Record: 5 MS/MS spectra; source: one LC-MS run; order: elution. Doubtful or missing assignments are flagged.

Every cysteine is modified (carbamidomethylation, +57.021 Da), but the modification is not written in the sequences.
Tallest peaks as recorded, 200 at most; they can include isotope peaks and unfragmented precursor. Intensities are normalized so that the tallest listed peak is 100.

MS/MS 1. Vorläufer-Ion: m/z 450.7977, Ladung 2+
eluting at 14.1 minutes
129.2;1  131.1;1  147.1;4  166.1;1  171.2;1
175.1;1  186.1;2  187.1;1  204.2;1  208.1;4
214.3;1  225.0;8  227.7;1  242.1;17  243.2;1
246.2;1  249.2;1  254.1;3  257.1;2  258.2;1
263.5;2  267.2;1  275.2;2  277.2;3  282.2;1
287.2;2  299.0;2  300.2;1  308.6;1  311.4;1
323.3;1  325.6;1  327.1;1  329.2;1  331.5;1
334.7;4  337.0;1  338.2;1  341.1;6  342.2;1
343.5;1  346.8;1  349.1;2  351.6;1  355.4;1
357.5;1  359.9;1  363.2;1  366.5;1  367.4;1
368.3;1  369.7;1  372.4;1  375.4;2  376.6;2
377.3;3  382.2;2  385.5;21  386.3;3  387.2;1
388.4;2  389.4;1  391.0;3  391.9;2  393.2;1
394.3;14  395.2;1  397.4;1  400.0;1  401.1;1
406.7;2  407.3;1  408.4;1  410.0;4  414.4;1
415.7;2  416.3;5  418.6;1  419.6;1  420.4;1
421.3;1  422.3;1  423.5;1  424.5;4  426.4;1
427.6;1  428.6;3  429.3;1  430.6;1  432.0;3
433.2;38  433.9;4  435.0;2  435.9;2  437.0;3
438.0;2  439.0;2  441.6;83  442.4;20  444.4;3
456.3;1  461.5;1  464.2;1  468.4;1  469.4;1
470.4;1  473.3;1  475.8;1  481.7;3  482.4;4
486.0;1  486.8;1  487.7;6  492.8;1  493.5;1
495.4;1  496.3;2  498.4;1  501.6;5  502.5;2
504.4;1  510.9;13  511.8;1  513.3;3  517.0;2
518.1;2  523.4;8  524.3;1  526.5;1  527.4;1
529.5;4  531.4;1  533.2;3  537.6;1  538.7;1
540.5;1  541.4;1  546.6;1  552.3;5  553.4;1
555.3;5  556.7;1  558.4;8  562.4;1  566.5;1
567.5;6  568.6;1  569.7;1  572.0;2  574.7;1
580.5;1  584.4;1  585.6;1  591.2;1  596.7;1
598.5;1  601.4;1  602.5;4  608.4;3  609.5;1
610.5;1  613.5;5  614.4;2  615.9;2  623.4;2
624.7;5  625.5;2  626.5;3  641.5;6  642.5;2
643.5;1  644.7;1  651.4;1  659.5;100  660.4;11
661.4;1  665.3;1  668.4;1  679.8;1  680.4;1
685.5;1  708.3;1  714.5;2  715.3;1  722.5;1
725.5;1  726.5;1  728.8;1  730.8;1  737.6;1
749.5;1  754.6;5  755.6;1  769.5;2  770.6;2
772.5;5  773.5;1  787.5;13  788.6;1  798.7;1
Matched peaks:
y1 +K	147.1
y2 +K	275.2
y3 +I	388.4
y5 +TL	602.5
y6 +G	659.5
y7 +Q	787.5
y7^2+	394.3
b2 +IQ	242.1
b5 +GTL	513.3
b6 +I	626.5
b7 +K	754.6
y6-H2O	641.5
y7-H2O^2+	385.5
b2-NH3	225.0
b6-H2O	608.4
p-H2O^2+	441.6
y3 isotope	389.4
b6-H2O isotope	609.5
y6-H2O isotope	642.5
y6 isotope	660.4
b7 isotope	755.6
y7 isotope	788.6
First choice: IQGTLIKK (fairly high)
PTMs: none
Calculated monoisotopic mass: 899.5804 Da
Backbone bonds with an ion: 6 of 7
Precursor neutral mass: 899.581 Da

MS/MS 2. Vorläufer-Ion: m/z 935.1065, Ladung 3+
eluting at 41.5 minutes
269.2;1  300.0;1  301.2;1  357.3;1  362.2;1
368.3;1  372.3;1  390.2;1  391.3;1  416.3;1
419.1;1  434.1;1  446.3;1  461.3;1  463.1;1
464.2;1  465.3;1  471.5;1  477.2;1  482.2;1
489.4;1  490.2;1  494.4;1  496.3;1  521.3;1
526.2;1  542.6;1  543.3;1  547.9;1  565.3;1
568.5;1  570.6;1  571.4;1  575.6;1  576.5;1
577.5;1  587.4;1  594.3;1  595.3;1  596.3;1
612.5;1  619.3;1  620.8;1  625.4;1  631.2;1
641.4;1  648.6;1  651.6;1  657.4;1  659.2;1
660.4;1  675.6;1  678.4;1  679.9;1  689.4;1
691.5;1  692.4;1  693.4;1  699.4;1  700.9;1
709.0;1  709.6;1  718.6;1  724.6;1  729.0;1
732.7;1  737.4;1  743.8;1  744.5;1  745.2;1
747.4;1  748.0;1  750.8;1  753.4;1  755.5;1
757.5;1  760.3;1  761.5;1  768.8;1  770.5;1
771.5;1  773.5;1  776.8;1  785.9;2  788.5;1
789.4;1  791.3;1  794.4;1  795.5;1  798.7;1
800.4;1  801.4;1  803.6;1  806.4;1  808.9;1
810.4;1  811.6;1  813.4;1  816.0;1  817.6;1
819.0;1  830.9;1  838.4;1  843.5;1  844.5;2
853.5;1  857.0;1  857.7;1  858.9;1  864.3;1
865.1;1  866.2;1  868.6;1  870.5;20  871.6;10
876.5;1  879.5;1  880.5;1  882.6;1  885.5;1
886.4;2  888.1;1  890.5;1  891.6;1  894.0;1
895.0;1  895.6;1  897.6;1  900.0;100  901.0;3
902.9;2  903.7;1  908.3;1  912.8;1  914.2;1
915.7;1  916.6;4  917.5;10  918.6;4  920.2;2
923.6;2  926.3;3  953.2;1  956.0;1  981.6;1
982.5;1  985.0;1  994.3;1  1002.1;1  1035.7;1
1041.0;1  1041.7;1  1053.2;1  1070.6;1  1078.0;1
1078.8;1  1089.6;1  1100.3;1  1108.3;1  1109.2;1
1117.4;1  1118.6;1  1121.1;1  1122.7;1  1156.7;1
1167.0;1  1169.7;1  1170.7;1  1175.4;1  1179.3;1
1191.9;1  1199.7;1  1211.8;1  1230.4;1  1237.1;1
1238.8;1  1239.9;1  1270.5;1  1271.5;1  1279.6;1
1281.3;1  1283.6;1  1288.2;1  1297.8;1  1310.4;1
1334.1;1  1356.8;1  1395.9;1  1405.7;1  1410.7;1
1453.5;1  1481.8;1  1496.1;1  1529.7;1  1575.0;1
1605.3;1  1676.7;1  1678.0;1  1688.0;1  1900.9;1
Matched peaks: no ion series assigned
First choice: no peptide assigned
Precursor neutral mass: 2802.298 Da

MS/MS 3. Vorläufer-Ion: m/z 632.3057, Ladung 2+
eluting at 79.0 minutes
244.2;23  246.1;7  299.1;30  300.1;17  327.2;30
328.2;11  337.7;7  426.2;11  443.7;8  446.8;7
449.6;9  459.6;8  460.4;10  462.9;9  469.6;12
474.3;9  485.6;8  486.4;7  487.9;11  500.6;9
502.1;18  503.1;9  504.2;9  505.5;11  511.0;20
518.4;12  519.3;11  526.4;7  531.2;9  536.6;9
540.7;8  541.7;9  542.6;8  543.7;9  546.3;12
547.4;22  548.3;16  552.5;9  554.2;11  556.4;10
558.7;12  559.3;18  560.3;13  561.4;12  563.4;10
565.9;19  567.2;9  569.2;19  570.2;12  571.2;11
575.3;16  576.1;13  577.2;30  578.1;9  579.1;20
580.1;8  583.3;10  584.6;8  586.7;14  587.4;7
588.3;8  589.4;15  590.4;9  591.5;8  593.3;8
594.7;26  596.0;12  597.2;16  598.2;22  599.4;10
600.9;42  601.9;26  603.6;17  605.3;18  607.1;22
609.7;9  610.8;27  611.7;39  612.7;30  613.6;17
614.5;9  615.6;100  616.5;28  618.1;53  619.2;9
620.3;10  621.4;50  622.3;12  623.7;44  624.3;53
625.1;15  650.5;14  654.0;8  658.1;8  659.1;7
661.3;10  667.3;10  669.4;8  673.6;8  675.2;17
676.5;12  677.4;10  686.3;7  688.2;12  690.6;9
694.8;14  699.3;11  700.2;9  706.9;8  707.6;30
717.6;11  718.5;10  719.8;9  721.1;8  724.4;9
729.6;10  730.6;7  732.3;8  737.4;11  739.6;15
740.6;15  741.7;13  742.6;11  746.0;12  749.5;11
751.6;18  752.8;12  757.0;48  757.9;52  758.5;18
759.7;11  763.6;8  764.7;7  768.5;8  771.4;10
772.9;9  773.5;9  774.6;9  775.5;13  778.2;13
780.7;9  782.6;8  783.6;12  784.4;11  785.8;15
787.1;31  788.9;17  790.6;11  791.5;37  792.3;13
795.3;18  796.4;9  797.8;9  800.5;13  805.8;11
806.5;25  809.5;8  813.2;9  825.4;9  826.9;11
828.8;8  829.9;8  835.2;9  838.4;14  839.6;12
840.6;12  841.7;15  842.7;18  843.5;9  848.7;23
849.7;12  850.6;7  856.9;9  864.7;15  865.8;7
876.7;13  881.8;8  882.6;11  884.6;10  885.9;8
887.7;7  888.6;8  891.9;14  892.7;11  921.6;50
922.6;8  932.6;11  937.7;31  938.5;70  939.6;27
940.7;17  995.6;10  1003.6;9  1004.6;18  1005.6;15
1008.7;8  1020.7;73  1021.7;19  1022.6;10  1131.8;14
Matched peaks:
y2 +PK	244.2
y5 +GFV	547.4
y6 +E	676.5
y7 +N	790.6
y8 +F	937.7
b2 +YY	327.2
b3 +F	474.3
b4 +N	588.3
b7 +EGF	921.6
b8 +V	1020.7
a2	299.1
p-H2O^2+	623.7
b7 isotope	922.6
b8 isotope	1021.7
First choice: YYFNEGFVPK (low)
Precursor neutral mass: 1262.597 Da

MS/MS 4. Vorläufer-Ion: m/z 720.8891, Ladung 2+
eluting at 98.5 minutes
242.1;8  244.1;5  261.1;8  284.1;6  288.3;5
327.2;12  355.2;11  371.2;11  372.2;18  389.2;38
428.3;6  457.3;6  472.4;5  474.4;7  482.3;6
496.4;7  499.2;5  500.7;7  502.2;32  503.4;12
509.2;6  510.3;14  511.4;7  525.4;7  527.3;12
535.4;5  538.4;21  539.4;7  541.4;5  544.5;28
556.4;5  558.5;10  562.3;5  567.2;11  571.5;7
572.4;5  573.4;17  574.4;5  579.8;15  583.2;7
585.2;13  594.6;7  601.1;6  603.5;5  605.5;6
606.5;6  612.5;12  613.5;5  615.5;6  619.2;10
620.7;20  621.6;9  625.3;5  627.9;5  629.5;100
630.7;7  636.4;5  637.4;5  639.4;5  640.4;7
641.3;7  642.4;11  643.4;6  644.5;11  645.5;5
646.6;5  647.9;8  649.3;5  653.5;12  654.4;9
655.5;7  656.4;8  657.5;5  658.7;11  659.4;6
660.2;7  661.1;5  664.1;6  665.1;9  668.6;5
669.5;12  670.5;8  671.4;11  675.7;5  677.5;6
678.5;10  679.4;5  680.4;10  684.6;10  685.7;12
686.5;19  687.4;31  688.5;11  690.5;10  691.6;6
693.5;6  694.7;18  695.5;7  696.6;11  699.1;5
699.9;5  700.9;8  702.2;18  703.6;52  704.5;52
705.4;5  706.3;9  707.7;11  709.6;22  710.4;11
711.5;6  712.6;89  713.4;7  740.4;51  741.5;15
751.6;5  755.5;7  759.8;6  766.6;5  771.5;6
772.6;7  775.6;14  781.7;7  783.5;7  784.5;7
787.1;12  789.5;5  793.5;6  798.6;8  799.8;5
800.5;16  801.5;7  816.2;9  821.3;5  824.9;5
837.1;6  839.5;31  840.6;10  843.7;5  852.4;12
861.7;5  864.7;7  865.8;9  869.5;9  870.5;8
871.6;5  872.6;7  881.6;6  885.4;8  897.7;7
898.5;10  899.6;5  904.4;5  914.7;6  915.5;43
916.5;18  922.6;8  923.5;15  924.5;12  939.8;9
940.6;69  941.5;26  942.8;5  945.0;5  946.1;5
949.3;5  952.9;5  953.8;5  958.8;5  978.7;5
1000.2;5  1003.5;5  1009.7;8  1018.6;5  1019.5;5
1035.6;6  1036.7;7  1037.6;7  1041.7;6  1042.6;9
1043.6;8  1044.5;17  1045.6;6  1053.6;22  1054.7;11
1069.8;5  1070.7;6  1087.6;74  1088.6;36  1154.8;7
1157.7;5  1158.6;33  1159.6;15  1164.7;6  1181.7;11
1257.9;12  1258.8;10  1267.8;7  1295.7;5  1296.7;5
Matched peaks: no ion series assigned
First choice: none found
Precursor neutral mass: 1439.764 Da

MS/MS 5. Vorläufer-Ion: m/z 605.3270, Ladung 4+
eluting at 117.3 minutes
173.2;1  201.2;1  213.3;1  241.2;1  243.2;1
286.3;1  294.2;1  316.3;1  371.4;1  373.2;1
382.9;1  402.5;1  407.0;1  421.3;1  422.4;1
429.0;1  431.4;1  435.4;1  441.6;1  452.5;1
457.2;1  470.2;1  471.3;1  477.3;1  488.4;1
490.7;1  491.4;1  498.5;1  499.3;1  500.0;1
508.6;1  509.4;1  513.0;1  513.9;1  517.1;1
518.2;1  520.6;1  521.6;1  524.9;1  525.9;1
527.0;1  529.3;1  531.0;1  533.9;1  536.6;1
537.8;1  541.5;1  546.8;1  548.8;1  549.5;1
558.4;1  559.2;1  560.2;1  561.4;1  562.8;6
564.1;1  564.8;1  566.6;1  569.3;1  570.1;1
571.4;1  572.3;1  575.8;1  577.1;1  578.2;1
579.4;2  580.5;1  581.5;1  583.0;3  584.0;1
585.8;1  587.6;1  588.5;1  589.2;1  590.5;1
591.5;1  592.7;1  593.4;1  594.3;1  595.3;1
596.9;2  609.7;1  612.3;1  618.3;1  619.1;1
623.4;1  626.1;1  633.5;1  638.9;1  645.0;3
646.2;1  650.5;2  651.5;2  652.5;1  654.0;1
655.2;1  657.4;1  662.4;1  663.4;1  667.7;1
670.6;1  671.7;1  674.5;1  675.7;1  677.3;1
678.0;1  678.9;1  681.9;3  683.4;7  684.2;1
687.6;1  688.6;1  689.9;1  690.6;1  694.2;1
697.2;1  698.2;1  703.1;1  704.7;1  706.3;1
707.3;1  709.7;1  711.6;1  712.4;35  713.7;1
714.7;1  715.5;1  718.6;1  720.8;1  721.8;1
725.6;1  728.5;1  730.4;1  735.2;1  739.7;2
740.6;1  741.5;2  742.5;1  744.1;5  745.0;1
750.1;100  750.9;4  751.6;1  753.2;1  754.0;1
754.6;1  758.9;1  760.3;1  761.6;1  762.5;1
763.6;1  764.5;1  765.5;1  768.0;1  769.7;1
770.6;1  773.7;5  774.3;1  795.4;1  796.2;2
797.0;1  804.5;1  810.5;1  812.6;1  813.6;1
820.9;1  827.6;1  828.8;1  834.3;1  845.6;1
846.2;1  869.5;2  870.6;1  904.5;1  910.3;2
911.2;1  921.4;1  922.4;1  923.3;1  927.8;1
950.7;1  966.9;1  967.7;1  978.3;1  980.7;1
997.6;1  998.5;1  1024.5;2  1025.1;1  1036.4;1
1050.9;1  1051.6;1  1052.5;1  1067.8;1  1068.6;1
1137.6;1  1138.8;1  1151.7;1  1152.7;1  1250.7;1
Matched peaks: no ion series assigned
First choice: unknown
Precursor neutral mass: 2417.279 Da

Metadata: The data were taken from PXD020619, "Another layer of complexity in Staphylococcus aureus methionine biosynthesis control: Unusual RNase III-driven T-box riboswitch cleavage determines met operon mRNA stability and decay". organism=Staphylococcus aureus subsp. aureus str. Newman. The sample: strain: Newman; material: cells; medium: chemically defined medium without methionine; treatment: methionine addition after methionine deprivation; dose: 10 mM methionine; time: 60 min after methionine addition; method: Orbitrap Elite, label-free. For digestion, trypsin was used. Fragmentation | CID. MS2 resolution: low (0.5 m/z tolerance).